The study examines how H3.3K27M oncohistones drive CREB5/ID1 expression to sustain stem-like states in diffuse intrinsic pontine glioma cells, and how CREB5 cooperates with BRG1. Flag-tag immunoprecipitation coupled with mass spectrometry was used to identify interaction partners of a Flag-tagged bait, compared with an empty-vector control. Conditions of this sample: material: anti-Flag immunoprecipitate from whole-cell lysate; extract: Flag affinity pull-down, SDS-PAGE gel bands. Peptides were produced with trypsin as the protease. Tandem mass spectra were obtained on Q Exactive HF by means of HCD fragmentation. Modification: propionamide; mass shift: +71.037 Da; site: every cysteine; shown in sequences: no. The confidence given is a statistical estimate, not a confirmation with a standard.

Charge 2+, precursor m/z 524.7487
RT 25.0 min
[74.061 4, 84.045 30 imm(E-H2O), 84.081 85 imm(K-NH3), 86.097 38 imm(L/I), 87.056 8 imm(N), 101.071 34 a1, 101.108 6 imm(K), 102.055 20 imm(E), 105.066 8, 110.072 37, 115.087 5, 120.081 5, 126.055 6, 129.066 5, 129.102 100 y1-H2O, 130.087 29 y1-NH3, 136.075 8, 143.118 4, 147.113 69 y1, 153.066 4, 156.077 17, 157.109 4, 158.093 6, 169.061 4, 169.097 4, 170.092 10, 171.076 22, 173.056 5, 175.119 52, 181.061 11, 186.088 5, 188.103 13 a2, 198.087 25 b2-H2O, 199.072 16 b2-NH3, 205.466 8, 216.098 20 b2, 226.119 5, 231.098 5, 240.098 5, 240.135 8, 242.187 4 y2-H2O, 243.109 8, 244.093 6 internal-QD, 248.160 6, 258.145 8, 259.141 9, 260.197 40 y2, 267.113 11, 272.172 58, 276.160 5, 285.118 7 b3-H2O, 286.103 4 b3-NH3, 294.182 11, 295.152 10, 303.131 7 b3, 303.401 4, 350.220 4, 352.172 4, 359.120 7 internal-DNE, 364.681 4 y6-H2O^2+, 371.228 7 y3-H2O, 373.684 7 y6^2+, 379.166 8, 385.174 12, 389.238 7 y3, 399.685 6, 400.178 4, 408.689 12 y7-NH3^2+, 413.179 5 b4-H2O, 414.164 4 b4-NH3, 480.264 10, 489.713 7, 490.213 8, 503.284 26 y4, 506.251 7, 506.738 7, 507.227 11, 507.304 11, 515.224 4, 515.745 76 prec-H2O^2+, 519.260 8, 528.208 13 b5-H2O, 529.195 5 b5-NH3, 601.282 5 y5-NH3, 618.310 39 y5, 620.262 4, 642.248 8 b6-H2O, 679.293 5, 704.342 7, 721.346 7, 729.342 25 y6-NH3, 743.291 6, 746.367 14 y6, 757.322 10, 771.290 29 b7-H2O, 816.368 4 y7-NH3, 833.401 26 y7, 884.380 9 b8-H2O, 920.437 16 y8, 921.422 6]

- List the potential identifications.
  QSSQDNELK, probability 0.99

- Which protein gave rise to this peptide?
  Peptidyl-prolyl cis-trans isomerase G (PPIG, Q13427), residues 694 to 702.

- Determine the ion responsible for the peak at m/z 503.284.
  The ion y4 gives the peak at m/z 503.284; it corresponds to the last 4 residues (NELK), charge 1+.